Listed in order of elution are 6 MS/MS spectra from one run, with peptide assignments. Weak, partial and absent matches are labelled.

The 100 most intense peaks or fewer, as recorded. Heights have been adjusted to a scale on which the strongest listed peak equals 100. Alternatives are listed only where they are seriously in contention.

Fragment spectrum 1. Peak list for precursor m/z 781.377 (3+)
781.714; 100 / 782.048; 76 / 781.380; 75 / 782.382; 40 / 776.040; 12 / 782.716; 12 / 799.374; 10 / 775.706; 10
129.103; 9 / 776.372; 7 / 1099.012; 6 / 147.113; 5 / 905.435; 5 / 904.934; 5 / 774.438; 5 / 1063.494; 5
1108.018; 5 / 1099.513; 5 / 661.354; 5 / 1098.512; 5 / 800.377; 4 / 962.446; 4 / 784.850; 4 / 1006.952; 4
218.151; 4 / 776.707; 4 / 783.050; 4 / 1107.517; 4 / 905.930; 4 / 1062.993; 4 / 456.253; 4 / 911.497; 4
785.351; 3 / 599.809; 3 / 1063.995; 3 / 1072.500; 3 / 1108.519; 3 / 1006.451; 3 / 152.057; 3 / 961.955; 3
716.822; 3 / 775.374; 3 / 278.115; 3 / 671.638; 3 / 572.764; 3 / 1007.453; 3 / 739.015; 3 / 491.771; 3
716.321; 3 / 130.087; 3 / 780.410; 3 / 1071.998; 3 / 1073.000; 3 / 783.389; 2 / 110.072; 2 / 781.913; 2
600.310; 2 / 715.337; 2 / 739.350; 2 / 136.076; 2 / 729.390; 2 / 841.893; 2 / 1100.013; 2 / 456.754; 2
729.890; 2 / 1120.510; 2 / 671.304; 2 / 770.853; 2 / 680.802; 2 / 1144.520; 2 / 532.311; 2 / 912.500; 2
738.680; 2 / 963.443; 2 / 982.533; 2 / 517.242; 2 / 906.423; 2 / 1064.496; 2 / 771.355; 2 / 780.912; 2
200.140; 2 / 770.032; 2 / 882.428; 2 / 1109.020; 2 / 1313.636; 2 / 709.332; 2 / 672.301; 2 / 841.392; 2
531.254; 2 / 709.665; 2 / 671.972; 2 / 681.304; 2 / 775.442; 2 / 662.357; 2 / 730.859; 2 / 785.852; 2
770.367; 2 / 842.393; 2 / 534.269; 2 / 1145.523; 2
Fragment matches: 147.113 (y1) | 218.151 (y2) | 532.311 (y5) | 661.354 (y6) | 774.438 (y7) | 911.497 (y8) | 456.253 (y8++) | 982.533 (y9) | 491.771 (y9++) | 599.809 (y11++) | 1313.636 (y12) | 730.859 (y13++) | 904.934 (y16++) | 961.955 (y17++) | 1071.998 (y19++) | 1107.517 (y20++) | 738.680 (y20+++) | 200.140 (b2) | 534.269 (b5) | 882.428 (b8) | 1144.520 (b10) | 572.764 (b10++) | 680.802 (b12++) | 716.321 (b13++) | 784.850 (b14++) | 841.392 (b15++) | 1006.451 (b18++) | 1062.993 (b19++) | 1098.512 (b20++) | 129.103 (y1-H2O) | 130.087 (y1-NH3) | 517.242 (b5-NH3) | 775.374 (precursor-H2O+++) | 775.706 (precursor-NH3+++) | 781.380 (precursor+++) | 278.115 (internal YN) | 110.072 (immonium H) | 136.076 (immonium Y) | 456.754 (y8++ M+1) | 600.310 (y11++ M+1) | 662.357 (y6 M+1) | 681.304 (b12++ M+1) | 716.822 (b13++ M+1) | 739.015 (y20+++ M+1) | 739.350 (y20+++ M+2) | 775.442 (y7 M+1) | 776.040 (precursor-NH3+++ M+1) | 776.372 (precursor-NH3+++ M+2) | 776.707 (precursor-NH3+++ M+3) | 781.714 (precursor+++ M+1) | 782.048 (precursor+++ M+2) | 782.382 (precursor+++ M+3) | 785.351 (b14++ M+1) | 785.852 (b14++ M+2) | 841.893 (b15++ M+1) | 842.393 (b15++ M+2) | 905.435 (y16++ M+1) | 905.930 (y16++ M+2) | 912.500 (y8 M+1) | 1006.952 (b18++ M+1) | 1007.453 (b18++ M+2) | 1063.494 (b19++ M+1) | 1063.995 (b19++ M+2) | 1064.496 (b19++ M+3) | 1072.500 (y19++ M+1) | 1073.000 (y19++ M+2) | 1099.012 (b20++ M+1) | 1099.513 (b20++ M+2) | 1100.013 (b20++ M+3) | 1108.018 (y20++ M+1) | 1108.519 (y20++ M+2) | 1109.020 (y20++ M+3) | 1145.523 (b10 M+1)
Sequence: KAGYNPNHFDSEAHIESNLAK
ID confidence: secure, 99%

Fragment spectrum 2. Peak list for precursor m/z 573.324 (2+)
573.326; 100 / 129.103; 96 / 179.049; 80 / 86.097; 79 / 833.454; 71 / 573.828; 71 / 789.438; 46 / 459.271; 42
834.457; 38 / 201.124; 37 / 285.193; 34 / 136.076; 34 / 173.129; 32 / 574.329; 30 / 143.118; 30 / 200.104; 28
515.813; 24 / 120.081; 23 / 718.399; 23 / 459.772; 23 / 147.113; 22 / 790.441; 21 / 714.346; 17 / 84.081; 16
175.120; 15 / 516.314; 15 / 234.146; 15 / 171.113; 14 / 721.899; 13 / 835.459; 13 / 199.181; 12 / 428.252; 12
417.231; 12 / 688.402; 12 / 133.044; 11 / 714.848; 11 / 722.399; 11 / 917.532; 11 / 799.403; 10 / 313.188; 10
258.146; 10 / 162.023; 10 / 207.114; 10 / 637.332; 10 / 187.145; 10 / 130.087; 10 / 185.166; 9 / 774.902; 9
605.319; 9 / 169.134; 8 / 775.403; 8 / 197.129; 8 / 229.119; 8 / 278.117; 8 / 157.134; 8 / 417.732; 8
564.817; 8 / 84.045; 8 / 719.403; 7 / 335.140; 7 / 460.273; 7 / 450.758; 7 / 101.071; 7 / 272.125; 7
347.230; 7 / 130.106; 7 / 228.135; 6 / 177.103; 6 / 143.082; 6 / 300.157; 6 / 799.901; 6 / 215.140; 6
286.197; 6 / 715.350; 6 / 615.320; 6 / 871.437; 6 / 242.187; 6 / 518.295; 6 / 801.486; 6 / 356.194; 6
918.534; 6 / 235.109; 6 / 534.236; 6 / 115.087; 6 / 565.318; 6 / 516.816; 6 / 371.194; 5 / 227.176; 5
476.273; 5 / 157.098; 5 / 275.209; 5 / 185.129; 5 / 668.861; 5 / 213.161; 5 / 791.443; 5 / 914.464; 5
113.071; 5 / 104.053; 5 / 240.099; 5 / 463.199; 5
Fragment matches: 147.113 (y1) | 234.146 (y2) | 347.230 (y3) | 476.273 (y4) | 605.319 (y5) | 718.399 (y6) | 789.438 (y7) | 917.532 (y8) | 459.271 (y8++) | 515.813 (y9++) | 229.119 (b2) | 428.252 (b4) | 129.103 (y1-H2O) | 130.087 (y1-NH3) | 450.758 (y8-NH3++) | 201.124 (a2) | 564.817 (precursor-NH3++) | 573.326 (precursor++) | 84.045 (immonium E-H2O) | 84.081 (immonium K-NH3) | 86.097 (immonium L/I) | 130.106 (y1-H2O M+1) | 459.772 (y8++ M+1) | 460.273 (y8++ M+2) | 516.314 (y9++ M+1) | 516.816 (y9++ M+2) | 565.318 (precursor-NH3++ M+1) | 573.828 (precursor++ M+1) | 574.329 (precursor++ M+2) | 719.403 (y6 M+1) | 790.441 (y7 M+1) | 791.443 (y7 M+2) | 918.534 (y8 M+1)
Sequence: DLKALEELSK
ID confidence: secure, 99%

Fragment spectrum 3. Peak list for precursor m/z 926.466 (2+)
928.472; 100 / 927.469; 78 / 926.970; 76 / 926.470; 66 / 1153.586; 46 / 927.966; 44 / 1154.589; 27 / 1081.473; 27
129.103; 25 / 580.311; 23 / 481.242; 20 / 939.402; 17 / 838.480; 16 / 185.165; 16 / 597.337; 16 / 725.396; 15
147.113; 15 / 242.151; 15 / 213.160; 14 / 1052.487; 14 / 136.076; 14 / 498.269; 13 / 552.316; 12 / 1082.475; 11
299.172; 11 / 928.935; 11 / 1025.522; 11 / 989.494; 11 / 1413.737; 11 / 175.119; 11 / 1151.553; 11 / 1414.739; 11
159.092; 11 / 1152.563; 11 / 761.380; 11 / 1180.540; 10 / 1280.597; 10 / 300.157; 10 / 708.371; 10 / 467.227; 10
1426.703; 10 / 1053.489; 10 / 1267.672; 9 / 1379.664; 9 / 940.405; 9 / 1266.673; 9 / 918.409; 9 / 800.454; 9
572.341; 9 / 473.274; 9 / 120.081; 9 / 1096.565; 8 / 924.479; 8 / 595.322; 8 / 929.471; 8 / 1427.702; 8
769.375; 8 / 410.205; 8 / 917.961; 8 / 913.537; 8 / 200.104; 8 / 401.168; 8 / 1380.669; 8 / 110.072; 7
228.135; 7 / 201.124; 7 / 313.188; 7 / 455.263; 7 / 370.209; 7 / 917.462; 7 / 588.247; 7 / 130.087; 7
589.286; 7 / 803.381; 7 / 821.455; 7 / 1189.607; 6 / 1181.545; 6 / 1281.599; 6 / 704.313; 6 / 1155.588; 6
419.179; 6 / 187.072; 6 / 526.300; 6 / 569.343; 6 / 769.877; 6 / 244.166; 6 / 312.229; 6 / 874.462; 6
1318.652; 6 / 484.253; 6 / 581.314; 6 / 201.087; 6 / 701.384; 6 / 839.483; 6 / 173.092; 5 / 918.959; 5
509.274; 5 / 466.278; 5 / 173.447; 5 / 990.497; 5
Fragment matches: 147.113 (y1) | 939.402 (y8) | 1052.487 (y9) | 1151.553 (y10) | 1280.597 (y11) | 1379.664 (y12) | 473.274 (b5) | 572.341 (b6) | 701.384 (b7) | 800.454 (b8) | 913.537 (b9) | 129.103 (y1-H2O) | 130.087 (y1-NH3) | 455.263 (b5-H2O) | 917.462 (precursor-H2O++) | 926.470 (precursor++) | 159.092 (immonium W) | 917.961 (precursor-H2O++ M+1) | 926.970 (precursor++ M+1) | 927.469 (precursor++ M+2) | 927.966 (precursor++ M+3) | 940.405 (y8 M+1) | 1053.489 (y9 M+1) | 1152.563 (y10 M+1) | 1281.599 (y11 M+1) | 1380.669 (y12 M+1)
Sequence: KGTSVVEVISTC(cam)NSGWK
ID confidence: secure, 99%

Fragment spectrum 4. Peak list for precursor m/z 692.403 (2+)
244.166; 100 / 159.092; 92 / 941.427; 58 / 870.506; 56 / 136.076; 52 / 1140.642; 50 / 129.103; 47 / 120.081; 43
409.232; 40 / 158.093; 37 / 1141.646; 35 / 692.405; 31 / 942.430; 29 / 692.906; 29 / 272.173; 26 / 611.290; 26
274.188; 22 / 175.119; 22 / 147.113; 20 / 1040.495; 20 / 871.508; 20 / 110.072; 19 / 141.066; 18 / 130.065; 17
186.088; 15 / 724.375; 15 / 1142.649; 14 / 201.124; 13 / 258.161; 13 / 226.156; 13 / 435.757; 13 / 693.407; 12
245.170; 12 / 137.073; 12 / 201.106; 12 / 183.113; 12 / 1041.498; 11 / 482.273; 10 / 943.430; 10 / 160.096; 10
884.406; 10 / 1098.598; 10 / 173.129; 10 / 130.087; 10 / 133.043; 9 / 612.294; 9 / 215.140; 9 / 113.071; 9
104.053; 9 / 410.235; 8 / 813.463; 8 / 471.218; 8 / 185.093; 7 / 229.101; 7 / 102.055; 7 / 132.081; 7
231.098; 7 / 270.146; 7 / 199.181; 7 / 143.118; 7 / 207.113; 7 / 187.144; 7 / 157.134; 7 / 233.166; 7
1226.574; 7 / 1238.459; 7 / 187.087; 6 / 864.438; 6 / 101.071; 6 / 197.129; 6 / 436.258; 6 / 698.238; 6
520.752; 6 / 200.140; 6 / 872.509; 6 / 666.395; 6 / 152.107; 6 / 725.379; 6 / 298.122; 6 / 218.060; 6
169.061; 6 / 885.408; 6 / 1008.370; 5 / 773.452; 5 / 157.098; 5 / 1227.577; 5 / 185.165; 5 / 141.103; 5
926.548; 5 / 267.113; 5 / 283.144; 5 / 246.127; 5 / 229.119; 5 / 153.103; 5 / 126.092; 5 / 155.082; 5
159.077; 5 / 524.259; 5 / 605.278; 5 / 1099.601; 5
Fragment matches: 147.113 (y1) | 244.166 (y2) | 482.273 (b4) | 666.395 (b6) | 813.463 (b7) | 926.548 (b8) | 1140.642 (b10) | 129.103 (y1-H2O) | 130.087 (y1-NH3) | 226.156 (y2-H2O) | 692.405 (precursor++) | 120.081 (immonium F) | 245.170 (y2 M+1) | 692.906 (precursor++ M+1) | 693.407 (precursor++ M+2) | 1141.646 (b10 M+1) | 1142.649 (b10 M+2)
Sequence: RIPDAIFIVDPK
ID confidence: favoured, 75%
Also possible: RLPDAIFIVDPK (outside chance, 20%)

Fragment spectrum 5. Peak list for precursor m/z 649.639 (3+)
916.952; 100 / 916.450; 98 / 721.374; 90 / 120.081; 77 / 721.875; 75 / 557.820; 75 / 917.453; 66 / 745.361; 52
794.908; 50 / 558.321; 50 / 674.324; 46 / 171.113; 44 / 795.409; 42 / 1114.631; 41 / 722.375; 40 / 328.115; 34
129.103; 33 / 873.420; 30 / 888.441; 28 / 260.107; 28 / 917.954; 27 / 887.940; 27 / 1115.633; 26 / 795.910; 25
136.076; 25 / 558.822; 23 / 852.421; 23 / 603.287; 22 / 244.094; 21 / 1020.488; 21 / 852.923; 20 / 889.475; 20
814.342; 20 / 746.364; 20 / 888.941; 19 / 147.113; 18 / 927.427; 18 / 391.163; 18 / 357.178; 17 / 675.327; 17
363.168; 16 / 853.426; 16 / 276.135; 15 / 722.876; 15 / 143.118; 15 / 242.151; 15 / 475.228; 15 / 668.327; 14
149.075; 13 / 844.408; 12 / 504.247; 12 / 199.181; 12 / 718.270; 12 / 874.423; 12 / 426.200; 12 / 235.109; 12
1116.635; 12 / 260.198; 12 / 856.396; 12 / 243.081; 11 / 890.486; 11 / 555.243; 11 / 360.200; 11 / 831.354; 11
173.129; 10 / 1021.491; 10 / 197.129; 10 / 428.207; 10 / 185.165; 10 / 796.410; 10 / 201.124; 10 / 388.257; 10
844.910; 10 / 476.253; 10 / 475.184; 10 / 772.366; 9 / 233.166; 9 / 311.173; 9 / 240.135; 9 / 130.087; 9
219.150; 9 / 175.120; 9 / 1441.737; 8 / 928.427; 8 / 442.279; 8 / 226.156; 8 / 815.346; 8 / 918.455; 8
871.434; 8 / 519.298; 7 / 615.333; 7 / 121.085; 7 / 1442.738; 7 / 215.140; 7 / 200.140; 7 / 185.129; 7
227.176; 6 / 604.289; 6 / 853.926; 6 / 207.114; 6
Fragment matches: 175.120 (y1) | 360.200 (y3) | 475.228 (y4) | 603.287 (y5) | 674.324 (y6) | 745.361 (y7) | 873.420 (y8) | 1020.488 (y9) | 844.408 (y16++) | 260.107 (b2) | 814.342 (b8) | 927.427 (b9) | 856.396 (y8-NH3) | 428.207 (y8-H2O++) | 243.081 (b2-NH3) | 240.135 (internal PAA) | 311.173 (internal PAAA) | 426.200 (internal PAAAD) | 555.243 (internal PAAADE) | 120.081 (immonium F) | 121.085 (immonium F M+1) | 604.289 (y5 M+1) | 675.327 (y6 M+1) | 746.364 (y7 M+1) | 815.346 (b8 M+1) | 844.910 (y16++ M+1) | 874.423 (y8 M+1) | 928.427 (b9 M+1) | 1021.491 (y9 M+1)
Sequence: MQPAAADELFQAAQDNAR
ID confidence: secure, 99%
Apparently also in the isolation window: IGADFPDDPKEQLMGAIK (3+), giving 147.113 (y1) | 171.113 (b2) | 242.151 (b3) | 260.198 (y2) | 357.178 (b4) | 388.257 (y4) | 504.247 (b5) | 519.298 (y5) | 831.354 (b8) | 1114.631 (y10) | 1441.737 (y13)

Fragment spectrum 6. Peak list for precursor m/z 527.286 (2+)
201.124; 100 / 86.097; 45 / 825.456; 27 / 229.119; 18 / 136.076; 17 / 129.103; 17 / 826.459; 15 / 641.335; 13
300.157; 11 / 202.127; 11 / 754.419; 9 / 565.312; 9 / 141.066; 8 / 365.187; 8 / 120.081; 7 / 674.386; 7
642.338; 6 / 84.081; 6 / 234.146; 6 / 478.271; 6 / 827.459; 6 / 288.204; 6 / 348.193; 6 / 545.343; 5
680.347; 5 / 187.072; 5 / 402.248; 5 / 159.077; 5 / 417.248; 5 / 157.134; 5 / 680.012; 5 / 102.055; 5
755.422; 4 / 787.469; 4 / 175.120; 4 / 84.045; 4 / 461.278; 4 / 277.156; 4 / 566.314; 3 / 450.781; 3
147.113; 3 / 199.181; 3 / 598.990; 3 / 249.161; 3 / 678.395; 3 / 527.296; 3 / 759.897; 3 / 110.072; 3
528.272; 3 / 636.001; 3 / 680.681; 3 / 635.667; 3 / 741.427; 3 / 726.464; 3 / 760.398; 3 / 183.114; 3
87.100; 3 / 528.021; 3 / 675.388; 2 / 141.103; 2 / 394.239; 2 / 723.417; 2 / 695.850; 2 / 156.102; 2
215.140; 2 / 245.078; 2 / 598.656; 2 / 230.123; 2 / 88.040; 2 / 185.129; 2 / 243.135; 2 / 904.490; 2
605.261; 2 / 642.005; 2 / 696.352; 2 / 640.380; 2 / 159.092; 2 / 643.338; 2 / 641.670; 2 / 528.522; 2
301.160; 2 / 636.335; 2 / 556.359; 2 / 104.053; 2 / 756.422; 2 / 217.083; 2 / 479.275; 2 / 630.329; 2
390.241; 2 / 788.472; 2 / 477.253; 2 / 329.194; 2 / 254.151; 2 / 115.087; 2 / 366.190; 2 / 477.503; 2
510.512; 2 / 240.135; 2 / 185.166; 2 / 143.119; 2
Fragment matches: 147.113 (y1) | 234.146 (y2) | 365.187 (y3) | 478.271 (y4) | 641.335 (y5) | 754.419 (y6) | 825.456 (y7) | 229.119 (b2) | 300.157 (b3) | 129.103 (y1-H2O) | 88.040 (a1) | 201.124 (a2) | 157.134 (internal IA-CO) | 185.129 (internal IA) | 249.161 (internal LY-CO) | 277.156 (internal LY) | 348.193 (internal ALY) | 390.241 (internal LYL) | 461.278 (internal IALY) | 84.081 (immonium K-NH3) | 86.097 (immonium L/I) | 104.053 (immonium M) | 136.076 (immonium Y) | 87.100 (immonium L/I M+1) | 202.127 (a2 M+1) | 230.123 (b2 M+1) | 301.160 (b3 M+1) | 366.190 (y3 M+1) | 479.275 (y4 M+1) | 642.338 (y5 M+1) | 643.338 (y5 M+2) | 755.422 (y6 M+1) | 756.422 (y6 M+2) | 826.459 (y7 M+1) | 827.459 (y7 M+2)
Sequence: DIALYLMSK
ID confidence: secure, 99%
Apparently also in the isolation window: RGEIALTYIYGIGR (3+), giving 175.120 (y1) | 402.248 (y4) | 527.296 (b5) | 565.312 (y5) | 640.380 (b6) | 678.395 (y6) | 741.427 (b7) | 904.490 (b8)

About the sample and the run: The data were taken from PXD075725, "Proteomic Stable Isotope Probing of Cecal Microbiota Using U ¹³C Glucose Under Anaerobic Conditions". Proteins were cut into peptides with trypsin. Instrument used: Orbitrap Fusion Lumos. Fragmentation used: HCD.